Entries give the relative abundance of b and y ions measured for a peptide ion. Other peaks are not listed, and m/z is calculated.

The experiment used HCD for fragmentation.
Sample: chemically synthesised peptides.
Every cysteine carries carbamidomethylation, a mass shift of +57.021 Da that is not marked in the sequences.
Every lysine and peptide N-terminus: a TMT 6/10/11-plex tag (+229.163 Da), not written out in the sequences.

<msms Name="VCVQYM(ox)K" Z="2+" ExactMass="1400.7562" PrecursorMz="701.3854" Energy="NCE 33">
<mz_array>329.24 376.28 489.27 523.31 588.34 686.37 716.40 814.43 879.46 913.50 1026.49 1073.53</mz_array>
<intensity_array>100 55 67 18 65 19 67 16 33 10 6 23</intensity_array>
<ann>"b1" "y1" "b2" "y2" "b3" "y3" "b4" "y4" "b5" "y5" "b6" "y6"</ann>
</msms>

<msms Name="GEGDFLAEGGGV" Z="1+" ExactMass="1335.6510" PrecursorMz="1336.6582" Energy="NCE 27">
<mz_array>287.19 416.23 418.19 473.26 489.23 588.28 602.31 735.35 749.38 848.44 919.47 921.43 1048.51 1050.47 1105.54 1162.56 1219.58</mz_array>
<intensity_array>4 23 2 7 2 100 2 37 2 78 68 1 88 2 26 23 18</intensity_array>
<ann>"b1" "b2" "y5" "b3" "y6" "b4" "y7" "b5" "y8" "b6" "b7" "y10" "b8" "y11" "b9" "b10" "b11"</ann>
</msms>

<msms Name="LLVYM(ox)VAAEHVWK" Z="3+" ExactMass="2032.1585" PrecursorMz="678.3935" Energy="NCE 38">
<mz_array>343.25 376.28 399.74 456.34 464.27 499.78 535.30 555.41 562.36 584.84 661.42 686.88 718.47 736.41 798.48 865.51 927.52 964.57 998.56 1035.61 1069.60 1106.65 1235.69</mz_array>
<intensity_array>11 34 18 14 2 2 3 28 100 1 41 6 23 1 12 12 4 3 5 3 3 3 4</intensity_array>
<ann>"b1" "y1" "y4++" "b2" "y5++" "y6++" "y7++" "b3" "y2" "y8++" "y3" "b10++" "b4" "b11++" "y4" "b5" "y5" "b6" "y6" "b7" "y7" "b8" "b9"</ann>
</msms>

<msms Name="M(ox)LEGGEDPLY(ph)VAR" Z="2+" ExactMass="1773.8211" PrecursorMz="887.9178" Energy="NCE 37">
<mz_array>175.12 246.16 345.22 377.21 490.29 588.25 619.33 798.39 862.42 977.44 1099.48 1156.50 1187.58 1398.63</mz_array>
<intensity_array>20 6 4 8 2 2 3 100 1 9 2 6 2 2</intensity_array>
<ann>"y1" "y2" "y3" "b1" "b2" "y4" "b3" "y6" "b6" "b7" "y9" "y10" "b9" "y12"</ann>
</msms>

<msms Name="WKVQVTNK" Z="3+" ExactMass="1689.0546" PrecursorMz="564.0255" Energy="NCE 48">
<mz_array>376.28 387.26 416.25 436.79 490.32 500.82 550.36 591.37 600.88 637.91 657.90 690.43 773.51 818.49 872.58 917.56 1000.63</mz_array>
<intensity_array>98 96 95 64 70 100 10 91 5 6 5 42 28 28 11 23 14</intensity_array>
<ann>"y1" "b2++" "b1" "b3++" "y2" "b4++" "b5++" "y3" "b6++" "y7++" "b7++" "y4" "b2" "y5" "b3" "y6" "b4"</ann>
</msms>

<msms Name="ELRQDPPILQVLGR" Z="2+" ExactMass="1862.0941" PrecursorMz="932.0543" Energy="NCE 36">
<mz_array>175.12 232.14 345.22 359.21 444.29 472.30 589.84 628.40 646.38 685.44 696.41 710.41 752.95 756.46 759.95 816.49 871.48 992.63 1235.71 1688.99</mz_array>
<intensity_array>6 1 1 5 2 2 2 3 2 1 1 9 8 2 4 2 81 100 2 1</intensity_array>
<ann>"y1" "y2" "y3" "b1" "y4" "b2" "b8++" "b3" "b9++" "y6" "y12++" "b10++" "y13++" "b4" "b11++" "b12++" "b5" "y9" "y11" "b13"</ann>
</msms>

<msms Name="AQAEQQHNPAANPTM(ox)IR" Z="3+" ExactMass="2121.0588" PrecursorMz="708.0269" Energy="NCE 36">
<mz_array>175.12 288.20 301.21 429.27 493.76 500.30 511.76 568.79 617.31 619.31 629.35 633.34 652.83 688.35 745.37 747.38 757.40 818.42 885.46 889.46 986.51 1022.52 1100.55 1136.56</mz_array>
<intensity_array>7 3 6 17 7 25 46 100 11 3 47 17 11 7 8 10 51 18 100 7 75 8 14 7</intensity_array>
<ann>"y1" "y2" "b1" "b2" "y9++" "b3" "b7++" "b8++" "b9++" "y11++" "b4" "y5" "b10++" "b11++" "b12++" "y6" "b5" "y7" "b6" "y8" "y9" "b7" "y10" "b8"</ann>
</msms>

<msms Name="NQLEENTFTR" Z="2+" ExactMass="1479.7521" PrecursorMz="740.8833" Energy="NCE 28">
<mz_array>175.12 344.21 472.27 638.33 714.40</mz_array>
<intensity_array>100 100 50 50 50</intensity_array>
<ann>"y1" "b1" "b2" "y5" "b4"</ann>
</msms>

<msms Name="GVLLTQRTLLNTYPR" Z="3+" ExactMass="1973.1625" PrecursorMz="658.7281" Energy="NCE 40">
<mz_array>175.12 272.17 287.19 386.26 435.24 499.34 536.28 549.85 567.32 606.39 612.43 631.35 650.33 662.93 681.88 713.48 719.95 738.42 763.41 770.47 794.96 841.53 844.50 852.01 876.49 900.53 977.54</mz_array>
<intensity_array>52 37 22 61 16 100 18 12 4 24 60 5 33 35 5 29 60 5 38 25 8 12 5 9 30 16 46</intensity_array>
<ann>"y1" "y2" "b1" "b2" "y3" "b3" "y4" "b8++" "y9++" "b9++" "b4" "y10++" "y5" "b10++" "y11++" "b5" "b11++" "y12++" "y6" "b12++" "y13++" "b6" "y14++" "b13++" "y7" "b14++" "y8"</ann>
</msms>

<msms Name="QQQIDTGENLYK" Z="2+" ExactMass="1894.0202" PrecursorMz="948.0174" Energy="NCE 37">
<mz_array>358.23 376.28 486.29 539.34 614.35 652.42 727.43 766.47 842.46 895.51 943.50 952.53 1000.53 1053.58 1129.57 1168.60 1243.61 1281.69 1356.70 1409.75 1519.76 1537.81</mz_array>
<intensity_array>83 88 64 66 89 24 38 33 100 9 20 29 13 56 23 39 35 20 19 9 14 12</intensity_array>
<ann>"b1" "y1" "b2" "y2" "b3" "y3" "b4" "y4" "b5" "y5" "b6" "y6" "b7" "y7" "b8" "y8" "b9" "y9" "b10" "y10" "b11" "y11"</ann>
</msms>

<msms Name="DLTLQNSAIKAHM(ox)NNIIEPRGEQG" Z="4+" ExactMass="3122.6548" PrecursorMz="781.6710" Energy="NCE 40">
<mz_array>204.10 345.20 458.28 559.33 584.35 643.32 672.41 709.39 771.97 772.36 800.47 807.48 885.44 914.51 998.53 1001.55 1072.58 1112.57 1185.67 1226.61</mz_array>
<intensity_array>3 55 34 89 3 100 43 3 24 8 27 18 30 7 11 9 8 5 5 8</intensity_array>
<ann>"y2" "b1" "b2" "b3" "b12+++" "y6" "b4" "b15+++" "b10++" "y7" "b5" "b11++" "y8" "b6" "y9" "b7" "b8" "y10" "b9" "y11"</ann>
</msms>

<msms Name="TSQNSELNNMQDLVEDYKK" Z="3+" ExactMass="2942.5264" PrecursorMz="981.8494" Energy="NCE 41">
<mz_array>331.22 367.27 376.28 418.25 448.80 506.32 546.31 570.84 620.37 660.35 676.91 733.53 747.38 876.43 896.60 989.51 1011.62 1103.55 1140.67 1217.60 1239.73 1352.82</mz_array>
<intensity_array>30 4 72 23 34 4 34 5 10 39 11 14 38 100 34 28 13 20 20 19 13 6</intensity_array>
<ann>"b1" "y2++" "y1" "b2" "y3++" "y4++" "b3" "y5++" "y6++" "b4" "y7++" "y2" "b5" "b6" "y3" "b7" "y4" "b8" "y5" "b9" "y6" "y7"</ann>
</msms>